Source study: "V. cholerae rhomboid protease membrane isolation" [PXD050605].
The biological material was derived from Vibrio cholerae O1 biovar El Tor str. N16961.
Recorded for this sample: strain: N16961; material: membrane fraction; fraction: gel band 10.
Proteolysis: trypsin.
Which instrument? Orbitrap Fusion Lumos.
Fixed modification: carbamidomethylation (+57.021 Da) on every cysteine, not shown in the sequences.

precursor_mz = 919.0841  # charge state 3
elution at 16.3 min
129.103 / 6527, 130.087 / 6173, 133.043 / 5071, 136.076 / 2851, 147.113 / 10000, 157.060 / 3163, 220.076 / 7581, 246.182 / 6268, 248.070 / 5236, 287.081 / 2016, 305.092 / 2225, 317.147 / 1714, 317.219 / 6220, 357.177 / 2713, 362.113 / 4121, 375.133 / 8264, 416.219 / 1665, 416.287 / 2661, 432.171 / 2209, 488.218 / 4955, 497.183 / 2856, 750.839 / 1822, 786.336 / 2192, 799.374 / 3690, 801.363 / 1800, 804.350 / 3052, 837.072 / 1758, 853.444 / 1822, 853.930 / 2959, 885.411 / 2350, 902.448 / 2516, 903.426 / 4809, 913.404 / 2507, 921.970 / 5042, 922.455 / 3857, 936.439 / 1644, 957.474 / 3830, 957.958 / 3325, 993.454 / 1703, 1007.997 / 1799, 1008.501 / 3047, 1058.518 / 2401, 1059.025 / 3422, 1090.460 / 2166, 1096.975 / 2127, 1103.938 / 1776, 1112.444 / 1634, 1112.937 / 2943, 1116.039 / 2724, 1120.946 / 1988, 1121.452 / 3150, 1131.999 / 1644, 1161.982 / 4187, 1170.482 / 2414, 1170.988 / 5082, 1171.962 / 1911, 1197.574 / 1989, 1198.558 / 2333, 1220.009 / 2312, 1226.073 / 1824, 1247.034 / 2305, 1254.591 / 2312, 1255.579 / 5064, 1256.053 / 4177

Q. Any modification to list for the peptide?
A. No modification to report.

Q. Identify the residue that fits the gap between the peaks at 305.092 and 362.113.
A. The gap amounts to 57.021; the matching residue is glycine (G) at residue mass 57.021.

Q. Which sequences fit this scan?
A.
1. CSGGYDTTAHNSLCSNREETVVAVK - 0.99

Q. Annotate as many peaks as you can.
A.
- 147.11: y1
- 220.08: a2
- 129.10: y1-H2O
- 246.18: y2
- 317.22: y3
- 130.09: y1-NH3
- 248.07: b2
- 1170.99: b21^2+ isotope
- 133.04: a1
- 921.97: y16^2+
- 1161.98: b21-NH3^2+
- 362.11: b4
- 957.47: y17^2+
- 1059.03: y19^2+ isotope
- 1121.45: b20^2+ isotope
- 1008.50: y18^2+ isotope
- 1112.94: b20-NH3^2+ isotope
- 136.08: immonium Y
- 1116.04: y20^2+
- 416.29: y4
- 913.40: precursor-NH3^3+
- 1170.48: b21^2+
- 1058.52: y19^2+
- 1220.01: b22^2+
- 1254.59: y23^2+
- 1247.03: b23-NH3^2+
- 305.09: b3
- 287.08: b3-H2O
- 1197.57: y21^2+
- 1120.95: b20^2+
- 1226.07: y22^2+
- 853.44: y15^2+
- 1008.00: y18^2+
- 1112.44: b20-NH3^2+

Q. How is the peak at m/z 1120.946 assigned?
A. The m/z 1120.946 peak is b20^2+, meaning the first 20 residues (CSGGYDTTAHNSLCSNREET), charge 2+.